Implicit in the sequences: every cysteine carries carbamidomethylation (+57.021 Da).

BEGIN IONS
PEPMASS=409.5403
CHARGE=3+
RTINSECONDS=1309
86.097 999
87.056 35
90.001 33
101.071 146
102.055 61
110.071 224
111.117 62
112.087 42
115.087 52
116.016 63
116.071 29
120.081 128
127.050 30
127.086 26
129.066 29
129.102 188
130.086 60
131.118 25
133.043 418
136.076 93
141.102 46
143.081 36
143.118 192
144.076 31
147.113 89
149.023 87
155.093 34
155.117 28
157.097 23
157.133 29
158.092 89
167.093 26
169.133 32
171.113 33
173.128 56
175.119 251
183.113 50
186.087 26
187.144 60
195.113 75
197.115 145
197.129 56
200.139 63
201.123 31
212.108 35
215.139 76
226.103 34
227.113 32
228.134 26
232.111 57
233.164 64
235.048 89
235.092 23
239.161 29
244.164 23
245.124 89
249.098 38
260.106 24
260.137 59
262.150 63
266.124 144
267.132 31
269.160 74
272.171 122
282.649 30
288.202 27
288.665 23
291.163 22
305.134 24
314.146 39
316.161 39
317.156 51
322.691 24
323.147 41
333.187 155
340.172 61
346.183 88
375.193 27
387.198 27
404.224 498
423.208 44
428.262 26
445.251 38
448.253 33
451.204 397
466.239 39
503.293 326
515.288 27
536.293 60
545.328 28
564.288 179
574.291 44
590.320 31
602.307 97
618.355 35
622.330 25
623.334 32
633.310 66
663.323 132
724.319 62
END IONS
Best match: HQGQICVAASR
Conf.: confident, 99%
Modified residues: only the fixed ones | Formula: C49H83N19O16S | Mass error: +0.4 ppm | Matched intensity: 60% | Bond coverage: 9 of 10 | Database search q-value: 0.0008 | Precursor neutral mass: 1225.599 Da | Cleavage: one end was not made by the enzyme | Order not shown by the fragments: H1-Q2
Fragment matches:
- L/I immonium, 86.097
- y4, 404.224
- C(cam) immonium, 133.043
- b4, 451.204
- y5, 503.293
- y1, 175.119
- H immonium, 110.071
- int. VA-28, 143.118
- b5, 564.288
- y3, 333.187
- Q immonium, 101.071
- b2, 266.124
- y6, 663.323
- y1-17, 158.092
- y2-17, 245.124
- y2, 262.150
- b6, 724.319
- a5, 536.293
- int. CV-28, 232.111
- int. AA-28, 115.087
- a4, 423.208
- R-17 immonium, 112.087
- b3, 323.147
- int. QGQ, 314.146
- y3-17, 316.161
- b2-17, 249.098
- int. AA, 143.081
- b4^2, 226.103
- int. VA, 171.113
- b5^2, 282.649
- y4-17, 387.198
- int. QG, 186.087
- int. CV, 260.106
- b3-18, 305.134

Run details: The sample: genotype: wild type; material: liver. The proteins underwent trypsin digestion. Precursor fragmentation: HCD.